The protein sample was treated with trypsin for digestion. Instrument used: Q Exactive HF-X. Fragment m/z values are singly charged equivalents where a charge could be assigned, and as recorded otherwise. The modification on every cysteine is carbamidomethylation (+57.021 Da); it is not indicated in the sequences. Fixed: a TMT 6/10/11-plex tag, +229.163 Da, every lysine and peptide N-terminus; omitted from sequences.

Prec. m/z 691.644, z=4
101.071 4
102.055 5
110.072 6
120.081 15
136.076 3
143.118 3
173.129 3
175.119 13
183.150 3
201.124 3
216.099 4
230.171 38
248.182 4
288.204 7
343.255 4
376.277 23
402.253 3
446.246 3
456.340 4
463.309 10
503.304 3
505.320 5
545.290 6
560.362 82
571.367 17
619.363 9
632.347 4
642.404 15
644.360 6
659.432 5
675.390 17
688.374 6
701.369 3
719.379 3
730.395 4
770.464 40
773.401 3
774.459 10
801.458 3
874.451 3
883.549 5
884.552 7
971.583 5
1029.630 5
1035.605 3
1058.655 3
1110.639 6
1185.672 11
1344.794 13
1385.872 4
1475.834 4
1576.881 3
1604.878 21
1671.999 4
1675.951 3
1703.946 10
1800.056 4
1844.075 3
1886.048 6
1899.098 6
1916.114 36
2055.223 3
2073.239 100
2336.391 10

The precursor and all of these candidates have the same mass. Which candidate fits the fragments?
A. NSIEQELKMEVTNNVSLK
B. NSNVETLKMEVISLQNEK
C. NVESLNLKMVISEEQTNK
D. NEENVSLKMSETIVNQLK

The answer is B, NSNVETLKMEVISLQNEK. Matched b and y fragment ions: 2 for A, 11 for B, 2 for C and 1 for D.

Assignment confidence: high
Fragment assignments: 101.071 is immonium Q | 102.055 is immonium E | 230.171 is cleaved tag | 376.277 is y1 | 505.320 is y2 | 545.290 is b3 | 619.363 is y3 | 644.360 is b4 | 730.395 is y4-NH3 | 773.401 is b5 | 874.451 is b6 | 1344.794 is b8 | 1475.834 is b9 | 1576.881 is a10 | 1604.878 is b10 | 1675.951 is a11 | 1703.946 is b11 | 1886.048 is b13-H2O